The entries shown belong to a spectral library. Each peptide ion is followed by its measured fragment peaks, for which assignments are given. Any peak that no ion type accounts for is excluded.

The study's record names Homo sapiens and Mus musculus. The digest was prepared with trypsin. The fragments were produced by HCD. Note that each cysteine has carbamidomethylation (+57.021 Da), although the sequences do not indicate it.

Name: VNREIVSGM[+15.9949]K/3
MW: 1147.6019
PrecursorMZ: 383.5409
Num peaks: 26
129.10 30 y1-H2O+
130.09 10 y1-NH3+
147.11 25 y1+
219.60 6 y4++
230.15 15 y2-CH4SO+
244.13 6 int. VSG
250.13 15 b4++
287.17 11 y3-CH4SO+
292.10 6 int. SGM[+15.9949]
294.15 11 y2+
351.17 19 y3+
370.22 12 b3+
374.20 100 y4-CH4SO+
400.19 12 int. NRE
438.20 99 y4+
471.27 17 a4+
473.27 39 y5-CH4SO+
482.23 8 b4-NH3+
493.28 56 y9-CH4SO++
499.26 72 b4+
513.27 11 int. NREI
525.27 36 y9++
537.27 28 y5+
584.35 42 a5+
595.32 5 b5-NH3+
612.34 88 b5+
Chance of being right: 0.99

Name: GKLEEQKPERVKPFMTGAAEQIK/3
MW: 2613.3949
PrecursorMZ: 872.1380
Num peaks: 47
129.10 39 y1-H2O+
130.09 12 y1-NH3+
147.11 28 y1+
186.12 27 b2+
245.13 6 int. PF
260.20 16 y2+
281.20 9 b3-H2O+
299.21 11 b3+
388.25 7 y3+
428.25 12 b4+
557.29 11 b5+
596.80 12 y11++
610.36 10 int. PERVK
647.85 6 b11++
685.35 7 b6+
703.39 7 b12-NH3++
711.91 100 b12++
716.39 11 y7+
772.73 13 y20+++
788.43 7 y14++
813.45 27 b7+
817.45 18 y8+
833.96 8 b14++
866.15 20 prec-H2O+++
866.47 48 prec-NH3+++
899.49 14 b15++
901.49 75 y16++
948.49 12 y9+
950.00 7 b16++
950.50 10 b16++ 13C
965.53 24 y17++
1014.04 9 b18++
1021.04 7 y18-NH3++
1021.53 12 b9-H2O+
1029.56 25 y18++
1049.56 14 b19++
1085.56 13 y19-NH3++
1094.09 36 y19++
1095.55 7 y10+
1114.08 35 b20++
1158.60 36 y20++
1169.59 8 b21-NH3++
1178.10 50 b21++
1192.60 62 y11+
1215.14 32 y21++
1234.65 25 b22++
1422.82 17 b12+
Chance of being right: 0.99

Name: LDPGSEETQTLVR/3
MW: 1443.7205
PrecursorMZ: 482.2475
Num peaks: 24
155.08 33 int. PG
175.12 66 y1+
201.12 68 a2+
217.08 11 int. SE
229.12 51 b2+
242.11 17 int. PGS
274.19 32 y2+
299.69 11 y5-H2O++
371.16 25 int. PGSE
387.27 38 y3+
488.32 100 y4+
500.20 25 int. PGSEE
551.27 14 y10-H2O++
598.37 17 y5-H2O+
599.81 25 y11-H2O++
600.30 12 y11-NH3++
608.82 22 y11++
616.38 39 y5+
717.43 27 y6+
728.31 12 b7+
828.46 12 y7-H2O+
846.48 16 y7+
1062.54 13 y9+
1119.56 22 y10+
Chance of being right: 0.99

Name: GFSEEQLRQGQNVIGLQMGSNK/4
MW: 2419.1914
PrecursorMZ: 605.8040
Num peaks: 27
120.08 70 immonium F
129.10 44 y1-H2O+
130.09 17 y1-NH3+
143.12 12 int. IG-CO
147.11 26 y1+
171.11 7 int. IG
177.10 93 a2+
186.09 7 int. QG
205.10 30 b2+
217.08 12 int. SE
261.16 8 y2+
299.17 7 int. GLQ
405.21 32 y4+
536.25 39 y5+
630.80 10 b11++
647.28 17 y6-NH3+
664.31 24 y6+
678.82 13 b12-H2O++
687.82 22 b12++
728.36 7 b13-H2O++
737.35 16 b13++
777.39 13 y7+
791.36 7 b7+
817.39 13 y8-NH3+
834.41 100 y8+
930.47 7 y9-NH3+
947.49 64 y9+
Chance of being right: 0.99